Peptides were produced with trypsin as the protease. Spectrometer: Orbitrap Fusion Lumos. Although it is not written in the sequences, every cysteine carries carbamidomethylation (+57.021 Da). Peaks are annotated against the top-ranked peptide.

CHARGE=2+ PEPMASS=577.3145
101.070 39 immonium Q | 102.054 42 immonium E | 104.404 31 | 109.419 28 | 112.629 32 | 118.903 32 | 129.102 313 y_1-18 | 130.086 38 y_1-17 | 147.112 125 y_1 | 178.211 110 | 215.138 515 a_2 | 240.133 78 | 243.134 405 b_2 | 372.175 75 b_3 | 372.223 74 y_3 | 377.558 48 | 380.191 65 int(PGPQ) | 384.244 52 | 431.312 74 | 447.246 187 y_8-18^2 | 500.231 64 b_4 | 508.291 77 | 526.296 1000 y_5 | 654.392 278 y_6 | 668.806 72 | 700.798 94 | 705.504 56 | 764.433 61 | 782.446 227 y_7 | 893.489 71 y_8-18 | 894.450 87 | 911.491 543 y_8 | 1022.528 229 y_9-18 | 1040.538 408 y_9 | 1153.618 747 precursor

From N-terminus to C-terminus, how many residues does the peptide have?
It has 10 residues.

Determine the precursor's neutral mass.
(m/z − 1.00728) × 2 = 1152.614 Da.

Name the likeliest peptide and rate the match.
LEEQKPGPQK (0.99)

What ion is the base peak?
m/z 526.296 = y_5; the last 5 residues (PGPQK), charge 1+.

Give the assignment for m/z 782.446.
Peak m/z 782.446 -> y_7: the last 7 residues (QKPGPQK), charge 1+.

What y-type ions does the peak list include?
y1, y3, y5, y6, y7, y8 and y9.